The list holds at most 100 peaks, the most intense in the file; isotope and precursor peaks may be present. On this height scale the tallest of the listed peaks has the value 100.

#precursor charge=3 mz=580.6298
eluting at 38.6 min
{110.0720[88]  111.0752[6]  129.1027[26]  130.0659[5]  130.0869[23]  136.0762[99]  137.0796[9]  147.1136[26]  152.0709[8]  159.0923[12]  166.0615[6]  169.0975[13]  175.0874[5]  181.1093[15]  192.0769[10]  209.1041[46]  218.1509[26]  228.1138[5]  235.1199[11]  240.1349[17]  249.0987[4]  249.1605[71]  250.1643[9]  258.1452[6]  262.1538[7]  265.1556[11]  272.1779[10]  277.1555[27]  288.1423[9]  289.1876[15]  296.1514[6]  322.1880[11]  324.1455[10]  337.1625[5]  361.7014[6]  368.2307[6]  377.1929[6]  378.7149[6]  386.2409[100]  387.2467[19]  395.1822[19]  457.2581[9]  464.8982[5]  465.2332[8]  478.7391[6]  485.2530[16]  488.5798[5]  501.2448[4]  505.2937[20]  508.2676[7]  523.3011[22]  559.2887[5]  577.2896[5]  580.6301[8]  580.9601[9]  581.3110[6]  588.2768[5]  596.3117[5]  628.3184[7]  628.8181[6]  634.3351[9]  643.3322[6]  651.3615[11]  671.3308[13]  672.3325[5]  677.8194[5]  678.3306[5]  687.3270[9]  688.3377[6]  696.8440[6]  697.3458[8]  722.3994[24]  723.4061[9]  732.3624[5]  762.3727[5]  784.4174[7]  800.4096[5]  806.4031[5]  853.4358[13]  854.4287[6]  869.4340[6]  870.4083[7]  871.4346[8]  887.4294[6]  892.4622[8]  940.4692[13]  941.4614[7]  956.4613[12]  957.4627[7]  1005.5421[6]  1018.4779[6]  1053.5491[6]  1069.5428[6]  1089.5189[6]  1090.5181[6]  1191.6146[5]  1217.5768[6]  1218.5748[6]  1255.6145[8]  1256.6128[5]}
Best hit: YLAHWLSM(+15.99)AQHPAAK, firm, 98%
Mods: oxidation on M8
Monoisotopic mass: 1738.8613 Da
Precursor mass error: +3.6 ppm
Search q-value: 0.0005
Source protein: Phosphoenolpyruvate carboxykinase, cytosolic [GTP] (PCK1, P35558)
Residues: 493-507
Measured neutral mass: 1738.868 Da
Residues the ladder does not order: Y1-L2
Peak labels:
m/z 110.0720: H immonium
m/z 111.0752: H immonium isotope
m/z 129.1027: y1-H2O
m/z 130.0869: y1-NH3
m/z 136.0762: Y immonium
m/z 137.0796: Y immonium isotope
m/z 147.1136: y1
m/z 159.0923: W immonium
m/z 169.0975: int(PA)
m/z 181.1093: int(AH-CO)
m/z 209.1041: int(AH)
m/z 218.1509: y2
m/z 235.1199: int(HP)
m/z 240.1349: int(PAA)
m/z 249.1605: a2
m/z 250.1643: a2 isotope
m/z 262.1538: y5++
m/z 277.1555: b2
m/z 289.1876: y3
m/z 296.1514: int(HW-CO)
m/z 322.1880: int(LAH)
m/z 324.1455: int(HW)
m/z 337.1625: int(AQH)
m/z 361.7014: y7++
m/z 368.2307: y4-H2O
m/z 377.1929: int(HPAA)
m/z 386.2409: y4
m/z 387.2467: y4 isotope
m/z 395.1822: int(AHW)
m/z 457.2581: a4
m/z 464.8982: y12+++
m/z 478.7391: y9++
m/z 485.2530: b4
m/z 488.5798: y13+++
m/z 508.2676: int(LAHW)
m/z 523.3011: y5
m/z 580.6301: p+++
m/z 580.9601: p+++ isotope
m/z 628.3184: y11++
m/z 628.8181: y11++ isotope
m/z 634.3351: y6-NH3
m/z 643.3322: a5
m/z 651.3615: y6
m/z 671.3308: b5
m/z 672.3325: b5 isotope
m/z 677.8194: b11++
m/z 696.8440: y12++
m/z 697.3458: y12++ isotope
m/z 722.3994: y7
m/z 723.4061: y7 isotope
m/z 732.3624: y13++
m/z 784.4174: b6
m/z 853.4358: b7-H2O
m/z 869.4340: y8
m/z 871.4346: b7
m/z 892.4622: y9-CH4SO
m/z 956.4613: y9
m/z 957.4627: y9 isotope
m/z 1018.4779: b8
m/z 1069.5428: y10
m/z 1089.5189: b9
m/z 1090.5181: b9 isotope
m/z 1217.5768: b10
m/z 1218.5748: b10 isotope
m/z 1255.6145: y11
m/z 1256.6128: y11 isotope

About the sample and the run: Sample species: Homo sapiens. Enzymatic digestion was performed using trypsin. Fragmentation was carried out by HCD, with Q Exactive as the instrument.